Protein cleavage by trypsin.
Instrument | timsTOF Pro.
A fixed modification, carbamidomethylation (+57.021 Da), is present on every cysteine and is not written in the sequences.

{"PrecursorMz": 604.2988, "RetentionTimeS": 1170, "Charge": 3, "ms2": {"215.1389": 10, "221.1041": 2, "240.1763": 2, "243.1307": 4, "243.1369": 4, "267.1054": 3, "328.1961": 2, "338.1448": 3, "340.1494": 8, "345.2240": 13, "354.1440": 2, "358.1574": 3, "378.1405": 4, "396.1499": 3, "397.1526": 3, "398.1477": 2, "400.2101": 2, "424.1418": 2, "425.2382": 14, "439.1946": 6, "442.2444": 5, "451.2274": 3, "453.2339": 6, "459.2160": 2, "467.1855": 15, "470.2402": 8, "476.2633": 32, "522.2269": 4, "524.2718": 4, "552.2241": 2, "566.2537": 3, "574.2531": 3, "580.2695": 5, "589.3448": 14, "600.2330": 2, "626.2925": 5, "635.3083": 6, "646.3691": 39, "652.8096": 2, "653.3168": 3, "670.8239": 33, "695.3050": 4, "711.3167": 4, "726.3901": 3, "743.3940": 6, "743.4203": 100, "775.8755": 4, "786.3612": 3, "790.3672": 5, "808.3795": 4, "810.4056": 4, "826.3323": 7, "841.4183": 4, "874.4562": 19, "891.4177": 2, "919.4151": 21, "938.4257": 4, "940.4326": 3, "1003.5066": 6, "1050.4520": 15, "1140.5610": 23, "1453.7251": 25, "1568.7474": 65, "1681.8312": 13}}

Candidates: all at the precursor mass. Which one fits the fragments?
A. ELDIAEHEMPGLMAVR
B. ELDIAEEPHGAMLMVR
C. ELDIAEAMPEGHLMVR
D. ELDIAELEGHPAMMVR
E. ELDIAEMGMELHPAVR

ELDIAEHEMPGLMAVR, option A.

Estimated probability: 0.99
Marked peaks: y7 (743.4203) | y14 (1568.7474) | y6 (646.3691) | y12++ (670.8239) | y4 (476.2633) | y13 (1453.7251) | y10 (1140.5610) | b8-H2O (919.4151) | y8 (874.4562) | internal AEHE (467.1855) | b9-H2O (1050.4520) | y5 (589.3448) | y3 (345.2240) | y15 (1681.8312) | a2 (215.1389) | internal PGLMA (470.2402) | b3-H2O (340.1494) | y9 (1003.5066) | y11++ (635.3083) | b4-H2O (453.2339) | y11-H2O++ (626.2925) | b7-H2O (790.3672) | b7 (808.3795) | y15++ (841.4183) | y14-H2O++ (775.8755) | internal EHE-H2O (378.1405) | b5-H2O (524.2718) | b2 (243.1369) | b10-H2O++ (574.2531) | b3 (358.1574) | b6-H2O (653.3168) | internal EH (267.1054) | internal AEH (338.1448) | internal EHE (396.1499) | y7-NH3 (726.3901) | internal IAEH (451.2274) | internal HEM (398.1477) | y3-NH3 (328.1961)